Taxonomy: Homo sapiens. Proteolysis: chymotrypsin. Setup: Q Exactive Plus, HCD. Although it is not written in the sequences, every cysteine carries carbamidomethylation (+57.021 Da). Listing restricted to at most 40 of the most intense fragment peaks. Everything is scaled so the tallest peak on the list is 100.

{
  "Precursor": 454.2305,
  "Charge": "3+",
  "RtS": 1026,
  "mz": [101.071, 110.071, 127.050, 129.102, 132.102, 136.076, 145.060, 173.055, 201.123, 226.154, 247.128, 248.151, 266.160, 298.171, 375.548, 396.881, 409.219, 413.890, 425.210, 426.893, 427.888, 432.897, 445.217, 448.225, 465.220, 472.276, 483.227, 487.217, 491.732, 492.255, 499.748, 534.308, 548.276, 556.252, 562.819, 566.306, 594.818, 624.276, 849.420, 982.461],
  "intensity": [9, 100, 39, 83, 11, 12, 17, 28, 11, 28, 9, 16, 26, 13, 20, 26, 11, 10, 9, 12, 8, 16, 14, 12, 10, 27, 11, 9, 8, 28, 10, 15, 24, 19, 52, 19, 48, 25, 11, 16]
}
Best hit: GDGPRPPKM[Oxidation]ARY
Conf.: high
Modifications: oxidation on M9; Elemental formula: C58H93N19O17S; Error: -1.5 ppm; Matched intensity: 37%; Bonds covered: 5 of 11; Protein's organism: Homo sapiens; Precursor neutral mass: 1359.670 Da
Labelled peaks: immonium Y at 136.076, a2 at 145.060, b2 at 173.055, y10+++ at 396.881, y3 at 409.219, p-CH4SO+++ at 432.897, p-H2O+++ at 448.225, b5-H2O at 465.220, b5 at 483.227, y4-CH4SO at 492.255, y9-CH4SO++ at 534.308, y4 at 556.252, y10-CH4SO++ at 562.819, y9++ at 566.306, y10++ at 594.818